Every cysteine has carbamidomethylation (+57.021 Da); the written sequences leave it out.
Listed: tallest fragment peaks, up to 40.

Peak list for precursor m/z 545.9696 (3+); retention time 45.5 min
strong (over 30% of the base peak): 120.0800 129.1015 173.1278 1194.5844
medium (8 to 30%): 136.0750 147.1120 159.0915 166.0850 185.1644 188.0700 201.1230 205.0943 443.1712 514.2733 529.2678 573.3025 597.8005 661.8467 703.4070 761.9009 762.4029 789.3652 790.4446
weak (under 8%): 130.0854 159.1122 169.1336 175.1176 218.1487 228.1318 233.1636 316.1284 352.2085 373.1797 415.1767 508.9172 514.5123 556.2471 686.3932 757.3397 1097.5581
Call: ISIKPFCSPQFLAK (prob. 99%)
Mods: only the fixed ones
Elemental formula: C77H122N18O19S
Precursor mass error: +0.9 ppm
Share of listed intensity explained: 61%
Bond coverage: 9 of 13
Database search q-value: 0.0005
From protein: PAP-associated domain-containing protein (C07D10.5, Q17780)
Location: 180-193
Organism: Caenorhabditis elegans
Order taken from the database: F6-C7, P9-L12
Ions assigned:
y1	147.1120
y2	218.1487
y6	703.4070
y6^2	352.2085
y7	790.4446
y9	1097.5581
y10	1194.5844
y10^2	597.8005
y11^2	661.8467
y13^2	761.9009
b2	201.1230
y1-H2O	129.1015
y1-NH3	130.0854
y6-NH3	686.3932
a2	173.1278
immonium F	120.0800
y13^2 isotope	762.4029

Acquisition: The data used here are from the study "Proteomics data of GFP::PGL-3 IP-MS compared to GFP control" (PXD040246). Taxonomy: Caenorhabditis elegans. The sample: material: embryos; treatment: heat stress (26 °C); extract: GFP-Trap immunoprecipitation. The sample was digested using trypsin. Data were collected with HCD fragmentation on Orbitrap Exploris 480.